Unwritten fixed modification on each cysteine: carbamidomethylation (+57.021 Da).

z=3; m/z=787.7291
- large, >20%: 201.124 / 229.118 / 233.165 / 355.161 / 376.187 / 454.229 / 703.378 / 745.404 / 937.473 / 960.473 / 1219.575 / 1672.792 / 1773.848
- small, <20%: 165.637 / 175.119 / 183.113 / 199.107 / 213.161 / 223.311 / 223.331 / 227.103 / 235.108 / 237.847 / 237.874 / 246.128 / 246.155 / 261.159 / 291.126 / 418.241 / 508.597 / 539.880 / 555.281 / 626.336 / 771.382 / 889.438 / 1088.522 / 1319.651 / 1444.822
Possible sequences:
  LDFIVTPEQVMQAADGIDKDR, almost certain, 99%
Mods: none
Molecular formula: C102H165N27O35S
Precursor mass error: -1.2 ppm
Share of listed intensity explained: 76%
Bonds covered: 11 of 20
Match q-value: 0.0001
From protein: 3-dehydroquinate dehydratase (aroD, A0A060HHF2)
Neutral mass: 2360.165 Da
Fragment assignments: y1 at 175.119 | int TP at 199.107 | a2 at 201.124 | int IV at 213.161 | int PE at 227.103 | b2 at 229.118 | int FI-CO at 233.165 | int FI at 261.159 | int PEQ at 355.161 | b3 at 376.187 | y3 at 418.241 | int PEQV at 454.229 | y6 at 703.378 | y8 at 889.438 | y9 at 960.473 | y10 at 1088.522 | y11 at 1219.575 | y15 at 1672.792 | y16 at 1773.848

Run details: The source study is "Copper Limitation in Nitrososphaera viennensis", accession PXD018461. Sample organism: Nitrososphaera viennensis EN76. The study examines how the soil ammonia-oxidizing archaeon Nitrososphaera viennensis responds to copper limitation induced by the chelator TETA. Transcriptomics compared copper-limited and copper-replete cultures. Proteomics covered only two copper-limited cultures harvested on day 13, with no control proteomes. Recorded for this sample: strain: EN76; material: cells; treatment: copper limitation (TETA chelator); time: 13 days; extract: TRIzol protein extract. The peptides come from proteins digested with trypsin. The instrument used was Q Exactive Plus. Fragment m/z values are singly charged equivalents where a charge could be assigned, and as recorded otherwise.